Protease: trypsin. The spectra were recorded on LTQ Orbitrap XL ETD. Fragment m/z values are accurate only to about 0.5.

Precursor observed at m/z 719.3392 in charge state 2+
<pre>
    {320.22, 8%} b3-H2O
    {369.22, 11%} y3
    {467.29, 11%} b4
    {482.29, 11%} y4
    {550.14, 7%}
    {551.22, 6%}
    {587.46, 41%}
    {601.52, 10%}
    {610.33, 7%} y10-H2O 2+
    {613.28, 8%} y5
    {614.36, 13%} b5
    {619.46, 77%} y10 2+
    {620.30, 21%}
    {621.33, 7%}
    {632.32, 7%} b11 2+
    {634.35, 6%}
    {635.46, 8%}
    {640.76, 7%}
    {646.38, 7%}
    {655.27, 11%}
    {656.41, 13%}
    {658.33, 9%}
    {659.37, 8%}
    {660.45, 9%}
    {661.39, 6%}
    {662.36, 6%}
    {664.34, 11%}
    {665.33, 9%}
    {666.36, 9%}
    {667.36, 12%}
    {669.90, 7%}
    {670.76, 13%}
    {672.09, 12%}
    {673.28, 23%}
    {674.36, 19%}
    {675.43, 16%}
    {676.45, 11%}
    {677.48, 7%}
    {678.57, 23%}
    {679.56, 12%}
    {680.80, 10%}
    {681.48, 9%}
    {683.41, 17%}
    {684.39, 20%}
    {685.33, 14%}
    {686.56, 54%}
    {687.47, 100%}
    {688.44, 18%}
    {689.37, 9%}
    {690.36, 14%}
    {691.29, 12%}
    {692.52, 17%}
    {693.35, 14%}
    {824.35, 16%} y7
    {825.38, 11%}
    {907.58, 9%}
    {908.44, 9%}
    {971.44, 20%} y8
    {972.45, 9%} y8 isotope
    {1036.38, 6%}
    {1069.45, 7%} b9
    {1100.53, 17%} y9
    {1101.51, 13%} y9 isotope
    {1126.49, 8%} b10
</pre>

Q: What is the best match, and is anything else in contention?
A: SLHEM[Oxidation]NPMLGHR (confidence 0.99)

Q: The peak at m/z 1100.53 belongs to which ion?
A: The peak at m/z 1100.53 is assigned to y9, which represents the last 9 residues (EMNPMLGHR), charge 1+.

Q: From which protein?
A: pyruvate, phosphate dikinase (TCDM_00696, V5BBD4), residues 680 to 691.

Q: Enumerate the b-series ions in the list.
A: b4, b5, b9, b10 and b11.

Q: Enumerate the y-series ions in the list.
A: y3, y4, y5, y7, y8, y9 and y10.